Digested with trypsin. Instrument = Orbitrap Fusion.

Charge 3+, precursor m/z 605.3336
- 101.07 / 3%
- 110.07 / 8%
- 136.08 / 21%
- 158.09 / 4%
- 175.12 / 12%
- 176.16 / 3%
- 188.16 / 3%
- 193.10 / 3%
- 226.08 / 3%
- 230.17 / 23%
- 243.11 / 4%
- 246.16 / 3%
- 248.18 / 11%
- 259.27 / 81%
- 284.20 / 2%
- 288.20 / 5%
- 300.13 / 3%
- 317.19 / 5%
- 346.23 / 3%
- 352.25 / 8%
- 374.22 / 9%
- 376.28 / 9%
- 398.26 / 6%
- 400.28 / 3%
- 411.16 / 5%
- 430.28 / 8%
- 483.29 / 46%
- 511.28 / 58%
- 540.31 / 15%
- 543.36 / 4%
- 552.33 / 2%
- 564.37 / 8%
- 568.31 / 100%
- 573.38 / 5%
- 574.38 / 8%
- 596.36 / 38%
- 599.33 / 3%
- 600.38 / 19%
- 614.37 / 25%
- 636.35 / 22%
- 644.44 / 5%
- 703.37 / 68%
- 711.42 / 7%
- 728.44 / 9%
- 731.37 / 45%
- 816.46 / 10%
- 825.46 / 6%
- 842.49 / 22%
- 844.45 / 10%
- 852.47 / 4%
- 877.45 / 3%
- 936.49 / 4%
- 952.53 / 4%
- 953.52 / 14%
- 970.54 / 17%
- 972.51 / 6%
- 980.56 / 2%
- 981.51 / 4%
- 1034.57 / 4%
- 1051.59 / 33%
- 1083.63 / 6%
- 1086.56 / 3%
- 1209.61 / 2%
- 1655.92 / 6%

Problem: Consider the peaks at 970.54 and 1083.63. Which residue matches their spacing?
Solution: The difference is 113.09, which corresponds to leucine or isoleucine (L/I), residue mass 113.08.

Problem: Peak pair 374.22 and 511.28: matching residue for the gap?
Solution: A residue mass of 137.06, that of histidine (H), matches the observed gap of 137.06.

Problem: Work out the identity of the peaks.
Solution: {"Q immonium": 101.07, "H immonium": 110.07, "Y immonium": 136.08, "y1-NH3": 158.09, "y1": 175.12, "cleaved tag": 230.17, "internal QN": 243.11, "y2": 246.16, "internal GLL": 284.20, "internal NQG": 300.13, "y3": 317.19, "a2": 346.23, "b2": 374.22, "y4": 430.28, "a3": 483.29, "b3": 511.28, "a4": 540.31, "y5": 543.36, "b4": 568.31, "precursor-H2O 3+": 599.33, "y6": 600.38, "a5": 703.37, "y7-NH3": 711.42, "y7": 728.44, "b5": 731.37, "a6": 816.46, "y8-NH3": 825.46, "y8": 842.49, "b6": 844.45, "y9-NH3": 953.52, "y9": 970.54, "b7": 972.51, "y10": 1083.63, "b8": 1086.56}

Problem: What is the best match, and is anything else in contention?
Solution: (tmt)-GSHGYIQNQGLLAAR
Reliability: almost certain, 99%

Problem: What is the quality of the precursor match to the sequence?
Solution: With a calculated m/z of 605.3339, the error comes to -0.4 ppm.

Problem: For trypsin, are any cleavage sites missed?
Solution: None were missed.

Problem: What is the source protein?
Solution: Putative aspartate aminotransferase YhdR (yhdR, O07587), residues 66 to 80.

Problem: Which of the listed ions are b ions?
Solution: b2, b3, b4, b5, b6, b7 and b8.